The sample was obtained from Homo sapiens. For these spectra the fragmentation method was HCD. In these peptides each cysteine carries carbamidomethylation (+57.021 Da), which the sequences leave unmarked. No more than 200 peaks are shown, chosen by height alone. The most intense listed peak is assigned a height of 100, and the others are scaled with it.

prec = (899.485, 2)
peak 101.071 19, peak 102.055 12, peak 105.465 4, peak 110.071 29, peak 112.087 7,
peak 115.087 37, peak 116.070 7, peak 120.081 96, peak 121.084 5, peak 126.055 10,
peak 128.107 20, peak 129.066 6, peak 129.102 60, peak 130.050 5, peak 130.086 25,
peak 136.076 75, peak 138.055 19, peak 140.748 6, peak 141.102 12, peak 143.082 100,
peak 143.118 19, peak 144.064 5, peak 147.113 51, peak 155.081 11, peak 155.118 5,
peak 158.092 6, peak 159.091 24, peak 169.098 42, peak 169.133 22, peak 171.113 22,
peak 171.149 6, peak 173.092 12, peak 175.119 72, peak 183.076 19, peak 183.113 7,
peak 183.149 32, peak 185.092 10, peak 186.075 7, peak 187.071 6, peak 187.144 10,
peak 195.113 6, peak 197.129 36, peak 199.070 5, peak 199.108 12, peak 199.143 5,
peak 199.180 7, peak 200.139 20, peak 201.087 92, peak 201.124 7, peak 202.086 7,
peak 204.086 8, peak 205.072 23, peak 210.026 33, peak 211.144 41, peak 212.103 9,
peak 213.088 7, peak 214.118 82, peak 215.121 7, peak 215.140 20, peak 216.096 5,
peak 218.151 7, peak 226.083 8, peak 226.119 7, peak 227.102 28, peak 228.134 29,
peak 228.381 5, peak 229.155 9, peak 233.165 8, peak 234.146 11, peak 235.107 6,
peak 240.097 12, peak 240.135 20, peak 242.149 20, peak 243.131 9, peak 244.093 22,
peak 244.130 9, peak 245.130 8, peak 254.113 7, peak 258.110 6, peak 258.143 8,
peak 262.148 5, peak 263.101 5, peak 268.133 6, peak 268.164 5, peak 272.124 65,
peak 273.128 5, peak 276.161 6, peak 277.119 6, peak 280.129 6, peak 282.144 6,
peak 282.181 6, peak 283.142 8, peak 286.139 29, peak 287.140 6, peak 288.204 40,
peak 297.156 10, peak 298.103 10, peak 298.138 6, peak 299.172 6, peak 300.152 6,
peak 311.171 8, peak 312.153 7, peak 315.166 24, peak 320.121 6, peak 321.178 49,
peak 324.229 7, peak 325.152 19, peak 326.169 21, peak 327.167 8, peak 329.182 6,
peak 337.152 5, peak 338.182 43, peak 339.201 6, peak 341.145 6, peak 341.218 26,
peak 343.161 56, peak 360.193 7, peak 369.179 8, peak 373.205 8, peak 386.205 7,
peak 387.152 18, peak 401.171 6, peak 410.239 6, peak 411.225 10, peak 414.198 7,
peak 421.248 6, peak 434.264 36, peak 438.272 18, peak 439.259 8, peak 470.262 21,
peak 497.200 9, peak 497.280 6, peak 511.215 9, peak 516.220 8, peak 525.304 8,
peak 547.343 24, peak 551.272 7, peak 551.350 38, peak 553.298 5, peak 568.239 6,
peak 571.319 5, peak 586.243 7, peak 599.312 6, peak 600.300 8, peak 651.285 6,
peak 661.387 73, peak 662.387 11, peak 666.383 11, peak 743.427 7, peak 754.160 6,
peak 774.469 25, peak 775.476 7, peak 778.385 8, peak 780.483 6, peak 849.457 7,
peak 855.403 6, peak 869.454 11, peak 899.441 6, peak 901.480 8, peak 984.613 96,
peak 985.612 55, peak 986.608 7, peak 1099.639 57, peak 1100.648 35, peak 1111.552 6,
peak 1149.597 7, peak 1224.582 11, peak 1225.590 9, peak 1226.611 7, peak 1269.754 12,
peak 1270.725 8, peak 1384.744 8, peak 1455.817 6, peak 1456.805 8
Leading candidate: AAAEADGIDPLINLLSSK
Assignment confidence: near certain
Modifications: none
Elemental formula: C78H132N20O28
Calculated mass: 1796.9520 Da
Explained intensity: 42%
Bonds covered: 15 of 17
Measured neutral mass: 1796.955 Da
Residues whose order the peaks leave open: P10-L11
Annotated peaks: 102.055 (imm. E); 115.087 (a(2)); 129.102 (y(1)-H2O); 130.086 (y(1)-NH3); 143.082 (b(2)); 147.113 (y(1)); 214.118 (b(3)); 215.121 (b(3) iso1); 234.146 (y(2)); 244.093 (int. ADG); 254.113 (int. AAE-H2O); 272.124 (int. AAE); 273.128 (int. AAE iso1); 286.139 (int. DGI); 287.140 (int. DGI iso1); 315.166 (a(4)); 321.178 (y(3)); 324.229 (int. PLI); 325.152 (b(4)-H2O); 326.169 (int. IDP); 341.218 (int. LIN); 343.161 (b(4)); 386.205 (a(5)); 387.152 (int. AEAD); 414.198 (b(5)); 434.264 (y(4)); 438.272 (int. PLIN); 511.215 (b(6)-H2O); 547.343 (y(5)); 568.239 (b(7)-H2O); 586.243 (b(7)); 661.387 (y(6)); 662.387 (y(6) iso1); 774.469 (y(7)); 775.476 (y(7) iso1); 984.613 (y(9)); 985.612 (y(9) iso1); 986.608 (y(9) iso2); 1099.639 (y(10)); 1100.648 (y(10) iso1); 1269.754 (y(12)); 1384.744 (y(13)); 1455.817 (y(14))